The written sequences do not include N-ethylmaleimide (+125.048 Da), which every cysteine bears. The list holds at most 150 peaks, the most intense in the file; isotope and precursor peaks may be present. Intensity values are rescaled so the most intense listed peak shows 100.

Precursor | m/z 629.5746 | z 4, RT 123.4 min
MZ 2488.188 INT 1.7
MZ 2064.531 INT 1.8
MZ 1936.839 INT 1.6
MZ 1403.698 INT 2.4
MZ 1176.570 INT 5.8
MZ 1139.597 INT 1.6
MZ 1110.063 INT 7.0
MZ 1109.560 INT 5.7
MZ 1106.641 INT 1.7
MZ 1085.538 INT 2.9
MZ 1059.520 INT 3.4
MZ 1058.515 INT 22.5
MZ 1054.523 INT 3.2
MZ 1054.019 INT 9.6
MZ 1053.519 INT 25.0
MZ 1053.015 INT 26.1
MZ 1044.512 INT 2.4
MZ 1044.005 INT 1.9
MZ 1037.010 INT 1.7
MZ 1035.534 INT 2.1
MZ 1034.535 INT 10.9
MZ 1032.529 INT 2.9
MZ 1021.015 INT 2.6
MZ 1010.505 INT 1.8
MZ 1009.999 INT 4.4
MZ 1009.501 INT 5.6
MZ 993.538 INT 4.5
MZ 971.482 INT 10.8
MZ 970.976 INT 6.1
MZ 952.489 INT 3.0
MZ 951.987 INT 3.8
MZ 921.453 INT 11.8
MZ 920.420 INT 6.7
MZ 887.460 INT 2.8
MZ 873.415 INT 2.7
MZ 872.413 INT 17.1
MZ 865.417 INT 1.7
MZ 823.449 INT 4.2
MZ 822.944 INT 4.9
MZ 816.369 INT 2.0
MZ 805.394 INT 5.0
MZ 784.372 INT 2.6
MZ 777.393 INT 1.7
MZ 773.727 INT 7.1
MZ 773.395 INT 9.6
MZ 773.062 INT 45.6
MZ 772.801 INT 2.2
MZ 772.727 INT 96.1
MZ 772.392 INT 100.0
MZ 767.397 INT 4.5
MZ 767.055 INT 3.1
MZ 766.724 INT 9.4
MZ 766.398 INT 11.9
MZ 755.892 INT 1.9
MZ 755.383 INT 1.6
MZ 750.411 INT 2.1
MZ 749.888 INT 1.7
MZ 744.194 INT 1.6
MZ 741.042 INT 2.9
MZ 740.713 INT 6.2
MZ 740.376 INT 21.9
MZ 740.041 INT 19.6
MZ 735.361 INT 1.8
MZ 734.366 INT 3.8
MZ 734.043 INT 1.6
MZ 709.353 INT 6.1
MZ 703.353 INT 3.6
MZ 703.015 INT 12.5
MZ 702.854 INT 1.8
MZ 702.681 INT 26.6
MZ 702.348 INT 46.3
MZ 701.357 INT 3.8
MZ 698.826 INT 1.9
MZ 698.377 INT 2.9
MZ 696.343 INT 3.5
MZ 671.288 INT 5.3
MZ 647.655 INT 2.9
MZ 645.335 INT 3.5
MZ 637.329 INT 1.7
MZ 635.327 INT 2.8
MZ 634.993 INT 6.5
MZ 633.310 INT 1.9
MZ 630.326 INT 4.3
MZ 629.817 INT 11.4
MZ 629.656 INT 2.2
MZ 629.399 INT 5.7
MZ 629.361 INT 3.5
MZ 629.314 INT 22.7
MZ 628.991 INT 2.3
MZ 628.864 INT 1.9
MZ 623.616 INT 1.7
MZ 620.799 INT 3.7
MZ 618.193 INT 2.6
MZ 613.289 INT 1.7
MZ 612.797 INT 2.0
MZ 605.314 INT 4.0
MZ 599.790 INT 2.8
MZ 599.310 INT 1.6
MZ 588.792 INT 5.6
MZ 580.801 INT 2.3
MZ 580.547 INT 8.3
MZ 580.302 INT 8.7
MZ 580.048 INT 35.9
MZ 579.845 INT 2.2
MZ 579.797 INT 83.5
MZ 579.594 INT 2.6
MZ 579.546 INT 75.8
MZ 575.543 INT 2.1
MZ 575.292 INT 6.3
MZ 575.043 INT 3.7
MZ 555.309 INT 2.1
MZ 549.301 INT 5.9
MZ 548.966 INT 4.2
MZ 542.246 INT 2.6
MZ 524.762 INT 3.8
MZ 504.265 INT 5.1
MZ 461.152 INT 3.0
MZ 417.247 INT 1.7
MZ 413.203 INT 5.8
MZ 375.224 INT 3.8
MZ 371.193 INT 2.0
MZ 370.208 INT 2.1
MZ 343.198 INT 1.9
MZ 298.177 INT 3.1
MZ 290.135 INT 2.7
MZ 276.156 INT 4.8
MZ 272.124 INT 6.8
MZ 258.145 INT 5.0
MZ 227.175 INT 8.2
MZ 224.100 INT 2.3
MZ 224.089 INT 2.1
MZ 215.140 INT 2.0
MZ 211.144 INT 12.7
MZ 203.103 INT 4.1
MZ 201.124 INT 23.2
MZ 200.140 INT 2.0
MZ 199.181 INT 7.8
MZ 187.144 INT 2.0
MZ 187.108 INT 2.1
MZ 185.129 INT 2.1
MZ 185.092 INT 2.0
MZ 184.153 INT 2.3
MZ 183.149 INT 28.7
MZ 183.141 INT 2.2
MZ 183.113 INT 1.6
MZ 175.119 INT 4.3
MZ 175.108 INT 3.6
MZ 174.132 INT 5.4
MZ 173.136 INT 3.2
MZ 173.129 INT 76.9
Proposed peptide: TVPLSDEEIKNLGAKDAETEVEK, probability 0.99
Chemical formula: C107H179N27O42
Matched intensity: 70%
Measured neutral mass: 2514.269 Da
Stretches of unproven order: T1-V2, G13-A14, A17-E18, E22-K23
Annotation:
| m/z | ion |
|---|---|
| 173.129 | a2 |
| 174.132 | a2+i |
| 183.113 | b2-H2O |
| 183.149 | int(PL-CO) |
| 184.153 | int(PL-CO)+i |
| 200.140 | int(AK) |
| 201.124 | b2 |
| 211.144 | int(PL) |
| 258.145 | y2-H2O |
| 276.156 | y2 |
| 298.177 | b3 |
| 375.224 | y3 |
| 413.203 | int(PLSD) |
| 461.152 | int(SDEE) |
| 504.265 | y4 |
| 524.762 | y9(2+) |
| 542.246 | int(PLSDE) |
| 548.966 | y15(3+) |
| 549.301 | y15(3+)+i |
| 579.546 | y21(4+) |
| 579.797 | y21(4+)+i |
| 580.048 | y21(4+)+2i |
| 580.302 | y21(4+)+3i |
| 588.792 | y11(2+) |
| 605.314 | y5 |
| 634.993 | y17(3+) |
| 635.327 | y17(3+)+i |
| 645.335 | y12(2+) |
| 671.288 | int(PLSDEE) |
| 702.348 | y13(2+) |
| 702.854 | y13(2+)+i |
| 740.041 | y20(3+) |
| 740.376 | y20(3+)+i |
| 740.713 | y20(3+)+2i |
| 741.042 | y20(3+)+3i |
| 766.398 | y14(2+) |
| 772.392 | y21(3+) |
| 772.727 | y21(3+)+i |
| 773.062 | y21(3+)+2i |
| 773.395 | y21(3+)+3i |
| 805.394 | y7 |
| 822.944 | y15(2+) |
| 823.449 | y15(2+)+i |
| 887.460 | y16(2+) |
| 920.420 | y8 |
| 951.987 | y17(2+) |
| 952.489 | y17(2+)+i |
| 1009.501 | y18(2+) |
| 1009.999 | y18(2+)+i |
| 1010.505 | y18(2+)+2i |
| 1044.005 | y19-H2O(2+) |
| 1044.512 | y19-H2O(2+)+i |
| 1053.015 | y19(2+) |
| 1053.519 | y19(2+)+i |
| 1054.019 | y19(2+)+2i |
| 1054.523 | y19(2+)+3i |
| 1109.560 | y20(2+) |
| 1110.063 | y20(2+)+i |
| 1176.570 | y11 |
| 1403.698 | y13 |

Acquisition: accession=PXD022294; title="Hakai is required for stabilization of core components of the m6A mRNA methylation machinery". Source species: Drosophila melanogaster. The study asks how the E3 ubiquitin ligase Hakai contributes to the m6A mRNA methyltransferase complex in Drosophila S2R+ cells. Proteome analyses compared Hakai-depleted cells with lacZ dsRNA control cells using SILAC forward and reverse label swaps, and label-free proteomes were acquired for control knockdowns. Sample details: strain: S2R+; material: cells; genotype: control knockdown (lacZ dsRNA). The peptides result from digestion with trypsin. Instrument: Q Exactive Plus (fragmentation by HCD).